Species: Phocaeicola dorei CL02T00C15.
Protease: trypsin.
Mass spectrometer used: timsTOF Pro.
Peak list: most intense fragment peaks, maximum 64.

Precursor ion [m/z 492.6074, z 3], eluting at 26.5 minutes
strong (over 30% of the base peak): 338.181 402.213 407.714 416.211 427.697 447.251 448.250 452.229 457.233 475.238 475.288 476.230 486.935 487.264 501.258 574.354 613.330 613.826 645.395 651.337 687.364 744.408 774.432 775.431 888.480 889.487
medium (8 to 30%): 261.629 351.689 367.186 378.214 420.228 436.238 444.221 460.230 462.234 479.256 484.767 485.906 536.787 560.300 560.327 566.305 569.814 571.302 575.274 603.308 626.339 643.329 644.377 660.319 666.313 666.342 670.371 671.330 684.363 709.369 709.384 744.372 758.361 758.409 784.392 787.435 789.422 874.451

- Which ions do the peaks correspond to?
  338.181 = b3, 351.689 = b6^2, 416.211 = b7^2, 436.238 = y9-NH3^2, 457.233 = b4-H2O, 475.238 = b4, 475.288 = y5, 486.935 = prec-NH3^3, 501.258 = b9^2, 536.787 = b10^2, 569.814 = y11^2, 571.302 = b11-H2O^2, 574.354 = y6, 613.330 = y12^2, 613.826 = y12^2 M+1, 645.395 = y7, 684.363 = b6-H2O, 774.432 = y8, 888.480 = y9, 889.487 = y9 M+1

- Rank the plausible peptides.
  HISHINEAVASGIK 99%

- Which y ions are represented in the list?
  y5, y6, y7, y8, y9, y11 and y12.